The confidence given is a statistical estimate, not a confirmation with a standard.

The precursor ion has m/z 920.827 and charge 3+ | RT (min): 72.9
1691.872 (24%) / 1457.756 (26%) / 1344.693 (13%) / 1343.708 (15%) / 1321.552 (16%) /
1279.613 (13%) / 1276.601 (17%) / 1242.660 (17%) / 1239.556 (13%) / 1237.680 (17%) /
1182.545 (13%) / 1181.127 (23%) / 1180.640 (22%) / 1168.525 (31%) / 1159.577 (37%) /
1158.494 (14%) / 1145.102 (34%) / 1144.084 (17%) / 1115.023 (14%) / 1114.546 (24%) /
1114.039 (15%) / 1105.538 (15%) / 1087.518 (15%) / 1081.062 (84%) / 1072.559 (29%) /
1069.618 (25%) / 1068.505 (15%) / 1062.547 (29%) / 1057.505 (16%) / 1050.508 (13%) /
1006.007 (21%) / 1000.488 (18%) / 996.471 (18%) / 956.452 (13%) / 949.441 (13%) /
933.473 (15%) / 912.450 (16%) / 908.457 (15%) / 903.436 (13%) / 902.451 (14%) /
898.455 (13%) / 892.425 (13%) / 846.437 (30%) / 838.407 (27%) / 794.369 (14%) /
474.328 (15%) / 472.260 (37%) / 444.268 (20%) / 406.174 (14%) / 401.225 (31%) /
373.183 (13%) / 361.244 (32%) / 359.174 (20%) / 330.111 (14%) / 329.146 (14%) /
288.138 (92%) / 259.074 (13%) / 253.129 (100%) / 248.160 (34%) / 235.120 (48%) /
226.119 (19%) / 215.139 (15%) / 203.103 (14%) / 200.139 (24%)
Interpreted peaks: internal AK (200.139), internal TI (215.139), internal PH (235.120), y2 (248.160), b3 (288.138), y3 (361.244), b4 (401.225), a5 (444.268), b5 (472.260), y4 (474.328), y14^2 (846.437), b19^2 (1006.007), b20^2 (1062.547), b11 (1069.618), y19-NH3^2 (1072.559), y19^2 (1081.062), b21^2 (1144.084), y20^2 (1145.102), y21^2 (1180.640), y10 (1242.660), y11 (1343.708), y12 (1457.756), y14 (1691.872)
Plausible peptides:
- GMVLAKPGTITPHNTFESELYILTK - very strong
PTMs: none; Elemental formula: C126H202N30O37S; Matched intensity: 49%; Cleavages seen: 13 of 24; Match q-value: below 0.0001; Protein match: Elongation factor Tu, chloroplastic (tufA, D1J725); Taxon: Ectocarpus siliculosus; Residues the ladder does not order: G1-V3, P7-T11, P12-H13, F16-E19, T24-K25

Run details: The sample comes from Ectocarpus siliculosus. Conditions of this sample: strain: Ec32; material: histones from isolated nuclei; extract: acid-extracted histones, SDS-PAGE gel band, protease digest. Proteins were subjected to digestion with trypsin. Spectra were acquired by HCD fragmentation; the instrument was Q Exactive HF-X.